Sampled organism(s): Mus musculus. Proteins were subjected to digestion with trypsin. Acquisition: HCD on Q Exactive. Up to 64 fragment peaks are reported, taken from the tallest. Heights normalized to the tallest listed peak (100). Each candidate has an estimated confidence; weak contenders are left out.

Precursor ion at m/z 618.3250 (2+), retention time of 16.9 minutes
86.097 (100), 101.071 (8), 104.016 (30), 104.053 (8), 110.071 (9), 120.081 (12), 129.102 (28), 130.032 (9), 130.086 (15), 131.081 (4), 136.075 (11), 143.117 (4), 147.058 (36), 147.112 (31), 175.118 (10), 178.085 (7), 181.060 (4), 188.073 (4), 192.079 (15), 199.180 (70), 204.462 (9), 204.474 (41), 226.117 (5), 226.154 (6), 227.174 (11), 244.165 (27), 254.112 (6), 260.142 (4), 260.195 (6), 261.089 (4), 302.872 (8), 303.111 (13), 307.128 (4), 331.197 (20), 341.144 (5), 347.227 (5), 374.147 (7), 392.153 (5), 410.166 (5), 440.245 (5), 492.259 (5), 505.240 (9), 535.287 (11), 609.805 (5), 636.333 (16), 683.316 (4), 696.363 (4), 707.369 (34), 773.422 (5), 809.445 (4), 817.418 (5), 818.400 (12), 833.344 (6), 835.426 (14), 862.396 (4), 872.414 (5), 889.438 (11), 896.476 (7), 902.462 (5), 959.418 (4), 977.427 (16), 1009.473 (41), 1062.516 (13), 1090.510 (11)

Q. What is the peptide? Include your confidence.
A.
1) LIC[Propionamide]QATGFSPK (good)

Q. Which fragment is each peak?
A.
  147.11 y1
  244.17 y2
  331.20 y3
  535.29 y5
  636.33 y6
  707.37 y7
  835.43 y8
  1009.47 y9
  505.24 y9++
  227.17 b2
  129.10 y1-H2O
  130.09 y1-NH3
  226.15 y2-H2O
  817.42 y8-H2O
  818.40 y8-NH3
  199.18 a2
  609.81 p-NH3++
  303.11 int C[Propionamide]Q
  374.15 int C[Propionamide]QA
  86.10 L/I immonium
  101.07 Q immonium
  120.08 F immonium

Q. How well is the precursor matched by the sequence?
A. Taking 618.3263 as the calculated m/z, the error equals -2.1 ppm.

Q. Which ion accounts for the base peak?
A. mz=86.097; ion=L/I immonium; description=the immonium ion of leucine or isoleucine